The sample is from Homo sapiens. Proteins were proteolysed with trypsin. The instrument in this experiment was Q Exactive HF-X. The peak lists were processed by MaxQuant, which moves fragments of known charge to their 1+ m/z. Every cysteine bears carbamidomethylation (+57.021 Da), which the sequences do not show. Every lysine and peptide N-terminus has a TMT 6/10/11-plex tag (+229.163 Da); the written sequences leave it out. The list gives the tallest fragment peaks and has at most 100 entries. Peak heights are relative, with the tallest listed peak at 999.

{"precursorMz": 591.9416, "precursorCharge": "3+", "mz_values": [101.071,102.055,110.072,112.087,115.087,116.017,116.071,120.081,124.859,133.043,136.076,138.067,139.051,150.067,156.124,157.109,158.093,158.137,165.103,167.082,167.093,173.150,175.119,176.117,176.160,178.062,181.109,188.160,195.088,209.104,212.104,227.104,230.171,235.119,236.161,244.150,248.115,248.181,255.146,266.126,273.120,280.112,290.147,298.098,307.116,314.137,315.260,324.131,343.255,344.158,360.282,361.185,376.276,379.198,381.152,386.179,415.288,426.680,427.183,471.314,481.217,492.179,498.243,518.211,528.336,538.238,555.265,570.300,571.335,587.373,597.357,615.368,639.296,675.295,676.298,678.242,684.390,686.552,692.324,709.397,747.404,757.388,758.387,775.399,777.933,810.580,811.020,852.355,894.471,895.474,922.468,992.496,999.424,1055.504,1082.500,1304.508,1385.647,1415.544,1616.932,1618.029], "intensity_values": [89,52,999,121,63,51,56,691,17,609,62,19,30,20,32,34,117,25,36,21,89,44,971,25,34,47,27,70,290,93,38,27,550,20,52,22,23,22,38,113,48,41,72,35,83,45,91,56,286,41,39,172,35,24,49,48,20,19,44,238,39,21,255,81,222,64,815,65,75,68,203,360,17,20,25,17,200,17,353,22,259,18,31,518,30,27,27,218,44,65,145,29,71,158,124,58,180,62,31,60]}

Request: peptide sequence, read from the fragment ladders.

Precursor m/z 591.9416, charge 3+, neutral mass 1772.803 Da.

The y series goes from the C-terminus, and its starting value is water plus a proton (19.018):
y1 175.119: +156.101 = R
y2 290.147: +115.028 = D
y3 361.185: +71.038 = A
y4 498.243: +137.058 = H
y5 555.265: +57.022 = G
y6 692.324: +137.059 = H
y7 852.355: +160.031 = C(+57.02)
y8 999.424: +147.069 = F
Remaining mass between the last y ion and MH+: 774.39 = a stretch that the mass alone does not identify

b series, N-terminal end first, starting from the mass of a proton (1.007):
b1 343.255: +342.248 = L/I with the terminal +229.16
b2 471.314: +128.059 = Q
b3 528.336: +57.022 = G
b4 615.368: +87.032 = S
b5 775.399: +160.031 = C(+57.02)
b6 922.468: +147.069 = F
b7 1082.500: +160.032 = C(+57.02)

Match: LQGSCFCHGHADR, calculated mass 1772.804 Da. Caveat: nothing in these steps tells L from I.

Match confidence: confident, 99%
Annotation: 101.071 (imm Q) | 110.072 (imm H) | 112.087 (imm R-NH3) | 120.081 (imm F) | 133.043 (imm C(cam)) | 157.109 (y1-H2O+) | 158.093 (y1-NH3+) | 167.093 (int(HG-CO)) | 175.119 (y1+) | 181.109 (int(HA-CO)) | 195.088 (int(HG)) | 209.104 (int(HA)) | 230.171 (intact tag) | 266.126 (int(GHA)) | 273.120 (y2-NH3+) | 290.147 (y2+) | 298.098 (int(CH)) | 315.260 (a1+) | 324.131 (int(HAD)) | 343.255 (b1+) | 344.158 (y3-NH3+) | 361.185 (y3+) | 381.152 (int(GHAD)) | 426.680 (y7++) | 471.314 (b2+) | 481.217 (y4-NH3+) | 492.179 (int(CHGH)) | 498.243 (y4+) | 528.336 (b3+) | 538.238 (y5-NH3+) | 555.265 (y5+) | 587.373 (a4+) | 597.357 (b4-H2O+) | 615.368 (b4+) | 675.295 (y6-NH3+) | 692.324 (y6+) | 747.404 (a5+) | 757.388 (b5-H2O+) | 775.399 (b5+) | 852.355 (y7+) | 894.471 (a6+) | 922.468 (b6+) | 999.424 (y8+) | 1082.500 (b7+)